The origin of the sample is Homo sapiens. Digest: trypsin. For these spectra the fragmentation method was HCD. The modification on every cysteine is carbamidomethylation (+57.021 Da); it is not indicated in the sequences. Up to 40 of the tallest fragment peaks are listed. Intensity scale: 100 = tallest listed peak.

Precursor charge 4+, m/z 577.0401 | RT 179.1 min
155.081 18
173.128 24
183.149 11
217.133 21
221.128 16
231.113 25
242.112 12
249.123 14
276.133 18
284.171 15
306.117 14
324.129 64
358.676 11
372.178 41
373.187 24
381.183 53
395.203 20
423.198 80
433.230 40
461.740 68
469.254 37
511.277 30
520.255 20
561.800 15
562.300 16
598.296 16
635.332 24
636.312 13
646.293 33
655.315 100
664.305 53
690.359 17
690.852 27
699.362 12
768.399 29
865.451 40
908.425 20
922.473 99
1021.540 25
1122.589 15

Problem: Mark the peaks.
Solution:
  655.315 y7
  922.473 y10
  423.198 b4
  461.740 y10 2+
  324.129 b3
  664.305 b7
  381.183 b8 2+
  372.178 b8-H2O 2+
  865.451 y9
  433.230 y9 2+
  469.254 y5
  646.293 b7-H2O
  511.277 y11 2+
  768.399 y8
  690.852 y14-NH3 2+
  1021.540 y11
  231.113 int. FT-H2O
  635.332 y13 2+
  373.187 int. PFQ
  395.203 y4-NH3
  520.255 b5
  908.425 b9
  155.081 int. PG
  276.133 int. FQ
  690.359 y14-H2O 2+
  598.296 y6
  562.300 y12 2+ isotope
  221.128 int. FT-CO
  284.171 y2
  1122.589 y12
  561.800 y12 2+
  249.123 int. FT
  306.117 b3-H2O
  636.312 a7
  242.112 int. PGS
  699.362 y14 2+

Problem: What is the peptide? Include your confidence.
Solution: GQ[Deamidated]HVPGSPFQFTVGPLGEGGAHK
Reliability: 99%